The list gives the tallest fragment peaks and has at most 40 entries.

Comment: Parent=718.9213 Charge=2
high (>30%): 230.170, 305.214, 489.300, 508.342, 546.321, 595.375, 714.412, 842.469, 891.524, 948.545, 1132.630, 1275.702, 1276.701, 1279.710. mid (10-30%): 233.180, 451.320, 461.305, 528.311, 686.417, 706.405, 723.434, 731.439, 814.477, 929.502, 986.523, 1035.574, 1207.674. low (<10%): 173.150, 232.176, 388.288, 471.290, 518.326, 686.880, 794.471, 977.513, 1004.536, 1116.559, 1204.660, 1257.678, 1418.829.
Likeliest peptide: [TMTpro]-PSGPAQSGK[TMTpro]
Confidence: confident, 99%
Close rivals: none close
Chemical formula: C50[13C]14H107N13[15N]4O19
Backbone bonds with an ion: 8 of 8
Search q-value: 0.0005
Protein match: Phosphopantothenate--cysteine ligase (Ppcs, Q8VDG5)
Protein's organism: Mus musculus
Order not fixed by the main ion series: none
Peak assignments: 451.320 y1, 508.342 y2, 595.375 y3, 723.434 y4, 794.471 y5, 891.524 y6, 948.545 y7, 1035.574 y8, 489.300 b2, 546.321 b3, 714.412 b5, 842.469 b6, 929.502 b7, 986.523 b8, 706.405 y4-NH3, 471.290 b2-H2O, 528.311 b3-H2O, 461.305 a2, 518.326 a3, 686.417 a5, 814.477 a6, 305.214 tag ion

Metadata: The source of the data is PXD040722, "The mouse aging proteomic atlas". The sample was sourced from Mus musculus. The sample: strain: C57BL/6J; genotype: wild type; mixed in run: ages 6, 15, 24 and 30 months. The proteins were cleaved with trypsin. Spectra were acquired on Orbitrap Fusion Lumos.